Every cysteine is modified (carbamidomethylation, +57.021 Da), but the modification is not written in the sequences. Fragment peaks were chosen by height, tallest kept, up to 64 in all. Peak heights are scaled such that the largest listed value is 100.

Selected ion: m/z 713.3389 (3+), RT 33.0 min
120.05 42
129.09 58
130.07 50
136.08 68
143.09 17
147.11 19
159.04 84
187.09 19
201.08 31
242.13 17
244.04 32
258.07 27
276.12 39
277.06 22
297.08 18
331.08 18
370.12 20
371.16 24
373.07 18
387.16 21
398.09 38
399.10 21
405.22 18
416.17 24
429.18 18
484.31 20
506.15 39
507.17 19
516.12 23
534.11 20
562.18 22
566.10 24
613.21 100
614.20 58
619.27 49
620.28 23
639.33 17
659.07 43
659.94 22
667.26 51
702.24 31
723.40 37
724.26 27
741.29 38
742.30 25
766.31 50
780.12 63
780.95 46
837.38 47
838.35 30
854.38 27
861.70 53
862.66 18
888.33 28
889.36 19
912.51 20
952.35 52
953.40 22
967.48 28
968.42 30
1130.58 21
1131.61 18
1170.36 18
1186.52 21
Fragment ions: 120.05 is imm(F), 129.09 is y1-H2O, 136.08 is imm(Y), 147.11 is y1, 159.04 is imm(W), 258.07 is b2-H2O or y2-H2O, 276.12 is y2 or b2, 373.07 is b3-H2O, 387.16 is y3-H2O, 405.22 is y3, 506.15 is y4, 619.27 is y5, 620.28 is y5 isotope, 639.33 is a5, 667.26 is b5, 766.31 is y6, 837.38 is b7, 838.35 is b7 isotope, 952.35 is y7, 953.40 is y7 isotope, 968.42 is b8, 1170.36 is y9, 1186.52 is b10
Candidate: KFDYLLGMSMWM[Oxidation]LTEEK
Conf.: 99%
Elemental formula: C97H148N20O28S3; Mass error: +0.7 ppm; Cleavages seen: 9 of 16; Source protein: DNA topoisomerase 2 (Top2, P15348); Protein positions: 1122-1138; Organism: Drosophila melanogaster; Stretches of unproven order: K1-L5, L6-G7, S9-M10

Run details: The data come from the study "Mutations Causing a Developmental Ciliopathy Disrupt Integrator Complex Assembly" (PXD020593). Species listed for the study: Drosophila melanogaster and Homo sapiens. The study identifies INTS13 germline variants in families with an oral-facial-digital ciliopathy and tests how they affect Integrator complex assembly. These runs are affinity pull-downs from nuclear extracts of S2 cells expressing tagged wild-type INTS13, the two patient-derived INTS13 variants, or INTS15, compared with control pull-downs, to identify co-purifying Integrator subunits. Conditions of this sample: strain: S2. Digest: trypsin. The experiment used Orbitrap Fusion as its mass spectrometer. MS2 resolution: low (0.5 m/z tolerance).